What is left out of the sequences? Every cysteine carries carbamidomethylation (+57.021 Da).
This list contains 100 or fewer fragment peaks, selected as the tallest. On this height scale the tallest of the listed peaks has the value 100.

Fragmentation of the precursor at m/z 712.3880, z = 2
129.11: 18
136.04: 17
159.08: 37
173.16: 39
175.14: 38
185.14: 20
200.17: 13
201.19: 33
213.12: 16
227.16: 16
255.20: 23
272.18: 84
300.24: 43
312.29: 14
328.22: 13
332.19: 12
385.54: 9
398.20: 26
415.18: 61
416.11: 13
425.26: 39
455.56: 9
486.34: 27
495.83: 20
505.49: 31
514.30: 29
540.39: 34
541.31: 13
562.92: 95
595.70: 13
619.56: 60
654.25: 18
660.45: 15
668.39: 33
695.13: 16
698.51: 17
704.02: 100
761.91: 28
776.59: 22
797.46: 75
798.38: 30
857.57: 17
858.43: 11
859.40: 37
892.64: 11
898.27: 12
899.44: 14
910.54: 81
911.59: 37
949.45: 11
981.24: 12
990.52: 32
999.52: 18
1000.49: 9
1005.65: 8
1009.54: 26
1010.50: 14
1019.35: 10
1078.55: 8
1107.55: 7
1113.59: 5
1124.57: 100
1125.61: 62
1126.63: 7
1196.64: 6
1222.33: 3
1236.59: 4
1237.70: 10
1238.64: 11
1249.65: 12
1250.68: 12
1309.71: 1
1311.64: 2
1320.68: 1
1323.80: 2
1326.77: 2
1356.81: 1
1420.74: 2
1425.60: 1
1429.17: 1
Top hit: WLDVIEKDLHR
P(correct): 99%
Mods: none; Calculated monoisotopic mass: 1422.7619 Da; Precursor mass error: -0.4 ppm; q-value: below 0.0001; Organism: Mus musculus; Precursor neutral mass: 1422.761 Da; Stretches of unproven order: none
Assignments:
175.14 y(1)
312.29 y(2)
425.26 y(3)
540.39 y(4)
668.39 y(5)
797.46 y(6)
910.54 y(7)
1009.54 y(8)
505.49 y(8)^2+
1124.57 y(9)
562.92 y(9)^2+
1237.70 y(10)
619.56 y(10)^2+
300.24 b(2)
415.18 b(3)
514.30 b(4)
999.52 b(8)
1249.65 b(10)
1107.55 y(9)-NH3
398.20 b(3)-NH3
272.18 a(2)
486.34 a(4)
416.11 b(3) 13C
541.31 y(4) 13C
798.38 y(6) 13C
911.59 y(7) 13C
1000.49 b(8) 13C
1010.50 y(8) 13C
1125.61 y(9) 13C
1250.68 b(10) 13C

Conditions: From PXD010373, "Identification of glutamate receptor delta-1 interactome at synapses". The sample was taken from Mus musculus. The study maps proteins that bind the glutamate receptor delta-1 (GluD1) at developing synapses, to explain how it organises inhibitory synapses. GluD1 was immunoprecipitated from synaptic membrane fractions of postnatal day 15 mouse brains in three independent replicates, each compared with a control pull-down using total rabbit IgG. Sample conditions: strain: Swiss; material: brain synaptic membrane fraction; time: postnatal day 15; extract: immunoprecipitation, on-bead tryptic digest. Enzymatic digestion was performed using trypsin. Instrument used: Orbitrap Fusion Lumos. Fragmentation used: HCD. Fragment masses are of low resolution, good to about 0.5 m/z.